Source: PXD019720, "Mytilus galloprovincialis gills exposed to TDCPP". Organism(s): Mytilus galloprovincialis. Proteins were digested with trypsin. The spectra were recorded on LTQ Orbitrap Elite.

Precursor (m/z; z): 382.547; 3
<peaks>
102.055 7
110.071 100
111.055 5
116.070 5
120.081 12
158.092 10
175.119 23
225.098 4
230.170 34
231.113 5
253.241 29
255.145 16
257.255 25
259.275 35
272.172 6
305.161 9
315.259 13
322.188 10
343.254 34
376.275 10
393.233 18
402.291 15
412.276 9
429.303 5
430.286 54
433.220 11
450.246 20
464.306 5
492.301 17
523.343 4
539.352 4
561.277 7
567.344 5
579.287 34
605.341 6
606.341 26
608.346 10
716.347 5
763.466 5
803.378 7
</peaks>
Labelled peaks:
immonium E 102.055
immonium H 110.071
immonium F 120.081
y(1)-NH3+ 158.092
y(1)+ 175.119
int SH 225.098
cleaved tag 230.170
y(2)-NH3+ 305.161
a(1)+ 315.259
y(2)+ 322.188
b(1)+ 343.254
a(2)+ 402.291
b(2)-H2O+ 412.276
b(2)+ 430.286
y(3)-NH3+ 433.220
y(3)+ 450.246
a(3)+ 539.352
y(4)-H2O+ 561.277
b(3)+ 567.344
y(4)+ 579.287
y(5)+ 716.347
y(6)+ 803.378
Candidate peptides:
#1 [TMT6plex]-LSHEQFR (prob. 99%)
Elemental formula: C48[13C]4H81N14[15N]O14
Monoisotopic mass: 1144.6192 Da
Matched intensity: 65%
Bond coverage: 6 of 6
Source protein: non-specific serine/threonine protein kinase (MGAL_10B007594, A0A8B6E3P0)
Position in protein: 341-347
Species: Mytilus galloprovincialis
Precursor neutral mass: 1144.619 Da
Stretches of unproven order: none